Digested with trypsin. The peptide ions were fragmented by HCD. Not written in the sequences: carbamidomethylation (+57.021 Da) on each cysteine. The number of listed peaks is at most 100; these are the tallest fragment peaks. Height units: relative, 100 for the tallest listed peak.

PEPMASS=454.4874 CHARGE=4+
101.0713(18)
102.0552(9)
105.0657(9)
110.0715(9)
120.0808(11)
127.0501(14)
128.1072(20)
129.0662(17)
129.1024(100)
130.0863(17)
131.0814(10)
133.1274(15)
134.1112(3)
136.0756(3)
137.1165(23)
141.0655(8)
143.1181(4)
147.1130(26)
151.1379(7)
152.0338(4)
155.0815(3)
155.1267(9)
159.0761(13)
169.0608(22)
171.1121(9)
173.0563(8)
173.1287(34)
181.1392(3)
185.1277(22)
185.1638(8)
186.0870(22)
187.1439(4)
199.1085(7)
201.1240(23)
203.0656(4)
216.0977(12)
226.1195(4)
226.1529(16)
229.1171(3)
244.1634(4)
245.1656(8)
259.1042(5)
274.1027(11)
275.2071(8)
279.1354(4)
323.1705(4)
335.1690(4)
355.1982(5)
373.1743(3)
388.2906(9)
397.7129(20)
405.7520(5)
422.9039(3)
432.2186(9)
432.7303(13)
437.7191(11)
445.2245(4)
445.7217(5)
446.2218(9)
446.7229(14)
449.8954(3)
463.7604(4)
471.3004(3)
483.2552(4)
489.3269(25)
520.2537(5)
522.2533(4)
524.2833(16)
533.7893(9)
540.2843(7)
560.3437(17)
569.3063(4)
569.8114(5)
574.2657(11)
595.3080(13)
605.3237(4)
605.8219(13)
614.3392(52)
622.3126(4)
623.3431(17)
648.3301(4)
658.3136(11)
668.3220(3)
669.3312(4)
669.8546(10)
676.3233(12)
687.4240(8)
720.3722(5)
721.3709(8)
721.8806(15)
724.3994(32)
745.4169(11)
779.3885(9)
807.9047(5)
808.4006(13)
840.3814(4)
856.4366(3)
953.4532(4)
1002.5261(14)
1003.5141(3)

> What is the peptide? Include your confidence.
VTGDSQPKEQGQGDLKK - very strong, 99%

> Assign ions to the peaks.
Q immonium	101.0713
E immonium	102.0552
y_1-H2O	129.1024
y_1-NH3	130.0863
y_1	147.1130
a_2	173.1287
b_2	201.1240
internal TGD	274.1027
y_2	275.2071
internal PKE	355.1982
b_4	373.1743
y_3	388.2906
internal QPKE	483.2552
y_5	560.3437
y_11-H2O 2+	605.3237
y_11-NH3 2+	605.8219
y_11 2+	614.3392
y_12-NH3 2+	669.8546
y_13 2+	721.8806
y_7	745.4169
y_14 2+	779.3885
y_15 2+	807.9047
y_8-NH3	856.4366
y_9	1002.5261

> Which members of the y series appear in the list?
y1, y2, y3, y5, y7, y9, y11, y13, y14 and y15.

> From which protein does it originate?
Signal recognition particle subunit SRP72 (SRP72, O76094), residues 537 to 553.

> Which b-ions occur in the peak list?
b2 and b4.

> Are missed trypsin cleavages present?
Missed after K8 and K16; count 2.